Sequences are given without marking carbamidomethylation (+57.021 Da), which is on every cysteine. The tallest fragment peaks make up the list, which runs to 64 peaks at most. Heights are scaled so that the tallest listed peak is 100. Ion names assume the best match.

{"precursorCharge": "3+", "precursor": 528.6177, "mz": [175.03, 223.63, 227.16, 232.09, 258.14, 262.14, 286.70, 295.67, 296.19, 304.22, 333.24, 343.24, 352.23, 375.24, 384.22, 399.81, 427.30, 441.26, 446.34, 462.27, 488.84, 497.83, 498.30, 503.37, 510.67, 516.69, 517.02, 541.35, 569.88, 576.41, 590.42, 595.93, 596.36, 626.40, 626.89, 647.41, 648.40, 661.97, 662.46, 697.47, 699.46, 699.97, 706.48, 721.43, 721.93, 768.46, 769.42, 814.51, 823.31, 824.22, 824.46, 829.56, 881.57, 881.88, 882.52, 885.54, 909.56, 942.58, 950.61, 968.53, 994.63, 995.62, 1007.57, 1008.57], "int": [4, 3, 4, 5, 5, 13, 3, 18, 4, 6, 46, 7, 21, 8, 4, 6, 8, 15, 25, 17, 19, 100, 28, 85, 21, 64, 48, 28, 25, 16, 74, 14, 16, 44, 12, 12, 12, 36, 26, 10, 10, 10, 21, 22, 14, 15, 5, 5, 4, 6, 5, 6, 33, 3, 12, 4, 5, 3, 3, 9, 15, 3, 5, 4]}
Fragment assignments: y2 +SR (262.14), y3 +A (333.24), y4 +L (446.34), y4²⁺ (223.63), y5 +G (503.37), y6 +S (590.42), y6²⁺ (295.67), y7²⁺ +L (352.23), y13²⁺ (706.48), b7 (768.46), b8 +I (881.57), b8²⁺ (441.26), b9 +L (994.63), b9²⁺ (497.83), b10²⁺ +S (541.35), b11²⁺ +G (569.88), b12²⁺ +L (626.40), b13²⁺ +A (661.97), y7-H2O²⁺ (343.24), b9-H2O²⁺ (488.84), b7 isotope (769.42), b9 isotope (995.62)
ID: ATTDHLEILSGLASR
Confidence: 99%
Other candidates: nothing close
Molecular formula: C67H114N20O24
Matched intensity: 57%
Bonds covered: 8 of 14
Order not shown by the fragments: A1-T2, T3-E7, S14-R15

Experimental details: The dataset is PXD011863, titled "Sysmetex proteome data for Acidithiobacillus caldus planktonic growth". Sample from Acidithiobacillus caldus. The proteins had been digested by trypsin. Mass spectrometer: LTQ Orbitrap Elite. The fragment scans are low resolution (about ±0.5 m/z).